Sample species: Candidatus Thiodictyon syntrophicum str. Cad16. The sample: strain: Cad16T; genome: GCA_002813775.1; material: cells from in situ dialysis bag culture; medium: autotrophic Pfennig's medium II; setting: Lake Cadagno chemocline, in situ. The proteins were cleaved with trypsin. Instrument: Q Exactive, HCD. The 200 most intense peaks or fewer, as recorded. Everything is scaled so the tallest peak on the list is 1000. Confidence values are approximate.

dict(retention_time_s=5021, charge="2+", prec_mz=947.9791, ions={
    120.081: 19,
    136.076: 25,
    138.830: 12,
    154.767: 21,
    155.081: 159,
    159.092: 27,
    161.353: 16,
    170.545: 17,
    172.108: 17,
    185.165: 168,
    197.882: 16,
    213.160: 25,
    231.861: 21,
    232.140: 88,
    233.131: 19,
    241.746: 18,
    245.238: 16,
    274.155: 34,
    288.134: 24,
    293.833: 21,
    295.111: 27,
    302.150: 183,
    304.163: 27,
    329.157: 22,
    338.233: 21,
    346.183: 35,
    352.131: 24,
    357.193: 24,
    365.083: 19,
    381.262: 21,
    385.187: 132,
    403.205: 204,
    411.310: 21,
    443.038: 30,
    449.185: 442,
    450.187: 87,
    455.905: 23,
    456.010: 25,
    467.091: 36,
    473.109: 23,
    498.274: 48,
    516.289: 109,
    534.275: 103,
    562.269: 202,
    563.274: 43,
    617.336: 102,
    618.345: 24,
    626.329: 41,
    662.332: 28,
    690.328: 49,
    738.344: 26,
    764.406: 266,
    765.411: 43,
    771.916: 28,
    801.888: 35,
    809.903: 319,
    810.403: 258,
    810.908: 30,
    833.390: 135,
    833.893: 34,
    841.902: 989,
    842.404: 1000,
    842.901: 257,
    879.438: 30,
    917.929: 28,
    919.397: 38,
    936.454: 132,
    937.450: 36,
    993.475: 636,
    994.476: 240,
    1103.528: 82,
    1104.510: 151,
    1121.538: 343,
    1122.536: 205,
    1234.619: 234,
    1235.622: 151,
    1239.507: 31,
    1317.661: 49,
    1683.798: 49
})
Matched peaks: y16++ 13C 842.40 | y16++ 841.90 | y10+ 993.48 | internal PGFM(+15.99) 449.19 | y11+ 1121.54 | y16-CH4SO++ 809.90 | y7+ 764.41 | y16-CH4SO++ 13C 810.40 | y16++ 13C2 842.90 | y10+ 13C 994.48 | y12+ 1234.62 | y11+ 13C 1122.54 | y4+ 403.21 | internal PGFM(+15.99)I 562.27 | internal PGF 302.15 | a2+ 185.17 | internal PG 155.08 | y12+ 13C 1235.62 | y11-NH3+ 1104.51 | y16-NH3++ 833.39 | y9+ 936.45 | y5+ 516.29 | y6+ 617.34 | y2+ 232.14 | internal PGFM(+15.99) 13C 450.19 | y11-H2O+ 1103.53 | internal PGFM(+15.99)IQ 690.33 | y13-CH4SO+ 1317.66 | y7+ 13C 765.41 | internal PGFM(+15.99)I 13C 563.27 | y9+ 13C 937.45 | y3+ 346.18 | y16-NH3++ 13C 833.89 | y8+ 879.44 | y16-CH4SO++ 13C2 810.91 | internal FM(+15.99) 295.11 | b2+ 213.16 | internal GFM(+15.99) 352.13 | y6+ 13C 618.35 | y3-NH3+ 329.16 | immonium F 120.08
Suggested sequence: VIPGFM(+15.99)IQGGDFTLGNGR
ID confidence: 99%
Mods: oxidation on M6
Elemental formula: C84H131N23O25S
Intensity explained: 87%
Bonds covered: 12 of 17
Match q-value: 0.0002
Source protein: Peptidyl-prolyl cis-trans isomerase (THSYN_07305, A0A2K8U5B8)
Organism: Candidatus Thiodictyon
Neutral mass: 1893.944 Da